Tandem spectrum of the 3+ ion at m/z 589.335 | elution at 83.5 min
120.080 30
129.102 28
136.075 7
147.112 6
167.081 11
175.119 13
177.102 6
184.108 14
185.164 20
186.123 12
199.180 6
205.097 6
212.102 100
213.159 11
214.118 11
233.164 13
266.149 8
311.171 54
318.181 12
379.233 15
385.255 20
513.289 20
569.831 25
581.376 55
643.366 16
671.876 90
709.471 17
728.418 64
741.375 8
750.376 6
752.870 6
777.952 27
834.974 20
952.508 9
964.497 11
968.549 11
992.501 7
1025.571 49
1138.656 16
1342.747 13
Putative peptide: PNVIGFLGGSDKPVPLR (0.99)
Modified residues: none | Molecular formula: C81H132N22O22 | Calculated monoisotopic mass: 1764.9887 Da | Explained intensity: 84% | Cleavages seen: 12 of 16 | Taxon: Bacteroides intestinalis | Precursor neutral mass: 1764.983 Da | Stretches of unproven order: G9-D11, P13-V14, P15-L16
Assigned peaks: 175.12 (y1); 385.26 (y3); 581.38 (y5); 709.47 (y6); 968.55 (y9); 1025.57 (y10); 513.29 (y10^2+); 1138.66 (y11); 569.83 (y11^2+); 643.37 (y12^2+); 1342.75 (y13); 671.88 (y13^2+); 728.42 (y14^2+); 777.95 (y15^2+); 834.97 (y16^2+); 212.10 (b2); 311.17 (b3); 184.11 (a2); 177.10 (internal GF-CO); 185.16 (internal VI-CO); 186.12 (internal NV-CO); 205.10 (internal GF); 213.16 (internal VI); 214.12 (internal NV); 318.18 (internal IGF); 120.08 (F immonium)

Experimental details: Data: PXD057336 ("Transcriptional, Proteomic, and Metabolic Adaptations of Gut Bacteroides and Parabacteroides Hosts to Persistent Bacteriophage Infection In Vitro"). The peptides come from proteins digested with trypsin. Data were collected with HCD fragmentation on Orbitrap Exploris 480.